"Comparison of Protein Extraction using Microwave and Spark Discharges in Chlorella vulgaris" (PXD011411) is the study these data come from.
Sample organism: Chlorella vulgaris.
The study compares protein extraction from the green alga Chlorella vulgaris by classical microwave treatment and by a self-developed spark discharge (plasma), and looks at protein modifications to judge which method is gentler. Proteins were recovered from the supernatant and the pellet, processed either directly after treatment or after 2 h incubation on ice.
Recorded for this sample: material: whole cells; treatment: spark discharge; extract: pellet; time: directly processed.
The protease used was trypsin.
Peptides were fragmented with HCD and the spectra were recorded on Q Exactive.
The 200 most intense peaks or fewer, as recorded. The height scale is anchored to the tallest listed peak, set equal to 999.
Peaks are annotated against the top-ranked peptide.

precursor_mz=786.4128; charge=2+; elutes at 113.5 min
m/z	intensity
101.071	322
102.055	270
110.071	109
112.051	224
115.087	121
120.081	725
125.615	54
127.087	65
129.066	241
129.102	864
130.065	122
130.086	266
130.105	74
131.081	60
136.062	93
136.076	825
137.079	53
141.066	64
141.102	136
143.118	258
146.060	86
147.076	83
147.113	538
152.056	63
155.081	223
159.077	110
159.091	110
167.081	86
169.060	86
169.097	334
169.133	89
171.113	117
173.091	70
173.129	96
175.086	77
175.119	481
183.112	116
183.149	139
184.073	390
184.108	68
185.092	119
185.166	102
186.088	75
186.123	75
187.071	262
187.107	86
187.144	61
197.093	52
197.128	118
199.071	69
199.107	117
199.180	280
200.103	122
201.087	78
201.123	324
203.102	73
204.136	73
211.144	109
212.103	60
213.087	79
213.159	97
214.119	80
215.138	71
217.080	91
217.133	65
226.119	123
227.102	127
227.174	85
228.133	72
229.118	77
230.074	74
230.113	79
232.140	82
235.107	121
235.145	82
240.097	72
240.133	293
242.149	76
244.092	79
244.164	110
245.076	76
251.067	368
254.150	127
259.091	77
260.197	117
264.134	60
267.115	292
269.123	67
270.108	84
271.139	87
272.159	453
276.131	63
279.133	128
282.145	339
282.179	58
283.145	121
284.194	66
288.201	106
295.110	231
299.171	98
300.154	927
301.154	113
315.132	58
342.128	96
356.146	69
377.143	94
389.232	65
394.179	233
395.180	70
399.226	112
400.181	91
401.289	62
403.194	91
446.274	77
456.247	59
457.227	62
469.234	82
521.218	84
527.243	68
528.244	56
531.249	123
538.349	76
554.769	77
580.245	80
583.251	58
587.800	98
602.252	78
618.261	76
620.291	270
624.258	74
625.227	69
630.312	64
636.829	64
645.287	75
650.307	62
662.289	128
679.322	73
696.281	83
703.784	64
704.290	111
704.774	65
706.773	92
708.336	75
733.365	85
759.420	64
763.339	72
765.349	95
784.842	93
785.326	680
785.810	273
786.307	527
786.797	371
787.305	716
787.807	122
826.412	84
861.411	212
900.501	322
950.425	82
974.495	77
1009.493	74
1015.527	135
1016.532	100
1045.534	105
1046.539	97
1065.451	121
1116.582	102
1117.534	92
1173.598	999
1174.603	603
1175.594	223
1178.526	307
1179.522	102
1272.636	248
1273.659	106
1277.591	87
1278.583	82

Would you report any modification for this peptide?
Yes. Mods: acetylation on the N-terminus.

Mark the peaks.
175.119 y_1, 288.201 y_2, 401.289 y_3, 538.349 y_4, 900.501 y_7, 1015.527 y_8, 1116.582 y_9, 1173.598 y_10, 636.829 y_11²⁺, 187.071 b_2, 300.154 b_3, 399.226 b_4, 456.247 b_5, 169.060 b_2-H2O, 282.145 b_3-H2O, 159.077 a_2, 272.159 a_3, 377.143 int DNF, 110.071 imm H, 120.081 imm F, 283.145 b_3-H2O M+1, 1016.532 y_8 M+1, 1174.603 y_10 M+1

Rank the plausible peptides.
[+42.0106]-GSLVGTDNFTHILR (99%)

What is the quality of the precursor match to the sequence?
With a calculated m/z of 786.4125, the error comes to +0.4 ppm.

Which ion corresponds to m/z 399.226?
m/z 399.226 is labelled b_4, which refers to the first 4 residues (GSLV), charge 1+.